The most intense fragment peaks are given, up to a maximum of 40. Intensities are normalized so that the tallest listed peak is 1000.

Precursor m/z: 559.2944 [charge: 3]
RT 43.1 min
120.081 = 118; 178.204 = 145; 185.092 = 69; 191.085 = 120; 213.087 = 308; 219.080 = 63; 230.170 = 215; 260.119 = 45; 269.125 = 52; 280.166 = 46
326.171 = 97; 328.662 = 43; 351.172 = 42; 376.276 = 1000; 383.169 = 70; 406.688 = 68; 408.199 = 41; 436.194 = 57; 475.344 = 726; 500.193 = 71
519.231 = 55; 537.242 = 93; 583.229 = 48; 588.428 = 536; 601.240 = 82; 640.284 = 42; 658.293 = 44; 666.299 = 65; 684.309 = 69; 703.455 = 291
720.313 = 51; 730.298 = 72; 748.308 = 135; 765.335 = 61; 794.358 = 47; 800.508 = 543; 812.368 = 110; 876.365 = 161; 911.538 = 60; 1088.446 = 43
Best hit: M[Oxidation]ASGHTFQPDLVK[TMT6plex]
Assignment confidence: high, 99%
Molecular formula: C71[13C]4H119N18[15N]O22S
Mass error: +0.7 ppm
Explained intensity: 87%
Cleavages seen: 9 of 12
Observed mass: 1674.861 Da
Identified fragments:
120.081 = 118 "immonium F"; 178.204 = 145 "?"; 185.092 = 69 "internal PD-CO"; 191.085 = 120 "a2"; 213.087 = 308 "internal PD"; 219.080 = 63 "b2"; 230.170 = 215 "cleaved tag"; 260.119 = 45 "?"; 269.125 = 52 "?"; 280.166 = 46 "?"
326.171 = 97 "internal PDL"; 328.662 = 43 "?"; 351.172 = 42 "?"; 376.276 = 1000 "y1"; 383.169 = 70 "internal SGHT"; 406.688 = 68 "?"; 408.199 = 41 "?"; 436.194 = 57 "b5-CH4SO"; 475.344 = 726 "y2"; 500.193 = 71 "b5"
519.231 = 55 "?"; 537.242 = 93 "b6-CH4SO"; 583.229 = 48 "b6-H2O"; 588.428 = 536 "y3"; 601.240 = 82 "b6"; 640.284 = 42 "?"; 658.293 = 44 "?"; 666.299 = 65 "?"; 684.309 = 69 "b7-CH4SO"; 703.455 = 291 "y4"
720.313 = 51 "a7"; 730.298 = 72 "b7-H2O"; 748.308 = 135 "b7"; 765.335 = 61 "?"; 794.358 = 47 "?"; 800.508 = 543 "y5"; 812.368 = 110 "b8-CH4SO"; 876.365 = 161 "b8"; 911.538 = 60 "y6-NH3"; 1088.446 = 43 "b10"

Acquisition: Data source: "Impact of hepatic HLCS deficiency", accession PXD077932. Species: Mus musculus. Recorded for this sample: run type: fraction series; material: liver; genotype: Hlcs floxed; time: 24 h fasted; tmt mix: eGFP-injected control and iCre-injected Hlcs liver knockout; fraction: 20. The proteins underwent trypsin digestion. Spectra were acquired by HCD fragmentation; the instrument was Orbitrap Fusion Lumos.